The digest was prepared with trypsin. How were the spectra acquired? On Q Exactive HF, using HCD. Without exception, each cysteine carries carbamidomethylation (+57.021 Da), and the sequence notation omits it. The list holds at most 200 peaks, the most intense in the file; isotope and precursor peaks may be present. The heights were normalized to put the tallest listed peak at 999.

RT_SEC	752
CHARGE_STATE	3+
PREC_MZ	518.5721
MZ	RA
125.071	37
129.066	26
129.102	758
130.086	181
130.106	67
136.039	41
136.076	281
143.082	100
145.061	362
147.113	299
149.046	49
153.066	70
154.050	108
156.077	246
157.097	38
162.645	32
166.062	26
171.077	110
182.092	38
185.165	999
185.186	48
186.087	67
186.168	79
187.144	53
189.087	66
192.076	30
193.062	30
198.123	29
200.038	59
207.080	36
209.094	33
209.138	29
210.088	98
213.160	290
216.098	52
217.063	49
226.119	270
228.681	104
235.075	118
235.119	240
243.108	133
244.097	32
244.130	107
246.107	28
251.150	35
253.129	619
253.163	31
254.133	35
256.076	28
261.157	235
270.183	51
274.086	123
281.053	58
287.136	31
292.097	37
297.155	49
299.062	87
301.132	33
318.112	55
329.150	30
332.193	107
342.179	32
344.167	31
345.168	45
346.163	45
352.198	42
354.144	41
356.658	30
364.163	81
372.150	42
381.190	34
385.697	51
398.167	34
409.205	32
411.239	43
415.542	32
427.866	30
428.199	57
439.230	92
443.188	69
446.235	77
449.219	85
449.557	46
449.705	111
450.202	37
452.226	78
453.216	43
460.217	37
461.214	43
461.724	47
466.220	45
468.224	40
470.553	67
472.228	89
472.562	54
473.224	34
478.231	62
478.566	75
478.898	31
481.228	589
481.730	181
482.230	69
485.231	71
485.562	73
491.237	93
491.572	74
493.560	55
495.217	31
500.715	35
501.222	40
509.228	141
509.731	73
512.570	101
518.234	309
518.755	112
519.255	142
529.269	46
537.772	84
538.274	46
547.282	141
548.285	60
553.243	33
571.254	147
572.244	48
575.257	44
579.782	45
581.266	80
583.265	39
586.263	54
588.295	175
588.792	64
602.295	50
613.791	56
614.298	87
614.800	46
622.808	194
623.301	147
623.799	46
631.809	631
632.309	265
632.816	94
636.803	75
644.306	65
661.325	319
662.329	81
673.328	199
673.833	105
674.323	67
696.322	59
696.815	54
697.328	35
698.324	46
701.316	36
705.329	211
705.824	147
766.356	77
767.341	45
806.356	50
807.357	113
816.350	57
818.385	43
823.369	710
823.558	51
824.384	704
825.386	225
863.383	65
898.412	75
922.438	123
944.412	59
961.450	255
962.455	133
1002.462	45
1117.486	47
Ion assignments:
- 129.102: y1-H2O+
- 824.384: y7+
- 631.809: y11++
- 481.228: y8++
- 145.061: b2+
- 661.325: y6+
- 147.113: y1+
- 136.076: immonium Y
- 632.309: y11++ 13C
- 961.450: y8+
- 261.157: y2+
- 825.386: y7+ 13C
- 705.329: y12++
- 673.328: y12-CH4SO++
- 622.808: y11-H2O++
- 130.086: y1-NH3+
- 481.730: y8++ 13C
- 588.295: y10++
- 623.301: y11-NH3++
- 705.824: y12++ 13C
- 547.282: y5+
- 962.455: y8+ 13C
- 274.086: b3-H2O+
- 235.075: int SM[Oxidation]
- 807.357: y7-NH3+
- 171.077: int ST-H2O
- 332.193: y3+
- 244.130: y2-NH3+
- 673.833: y12-CH4SO++ 13C
- 512.570: precursor-H2O+++
- 632.816: y11++ 13C2
- 439.230: int STIH
- 472.228: y8-H2O++
- 537.772: y9++
- 662.329: y6+ 13C
- 446.235: y4+
- 482.230: y8++ 13C2
- 470.553: y12+++
- 130.106: y1-H2O+ 13C
- 186.087: int NA
- 189.087: int ST
- 644.306: y6-NH3+
- 588.792: y10++ 13C
- 548.285: y5+ 13C
- 696.322: y12-H2O++
- 944.412: y8-NH3+
- 696.815: y12-NH3++
- 216.098: int NT
- 217.063: int SM[Oxidation]-H2O
- 623.799: y11-NH3++ 13C
- 529.269: y5-H2O+
- 538.274: y9++ 13C
- 579.782: y10-NH3++
- 575.257: b6-H2O+
- 352.198: int TIH
- 292.097: b3+
- 207.080: int SM[Oxidation]-CO
- 251.150: int IH
- 301.132: int HY
- 287.136: int TNA
- 495.217: b9-H2O++
- 356.658: b7-H2O++
Likeliest peptide: GSM[Oxidation]STIHYNTNANK, 99%
PTMs: oxidation on M3
Molecular formula: C63H100N20O24S
Monoisotopic mass: 1552.6940 Da
Matched intensity: 50%
Bond coverage: 12 of 13
Neutral mass: 1552.694 Da
Order taken from the database: G1-S2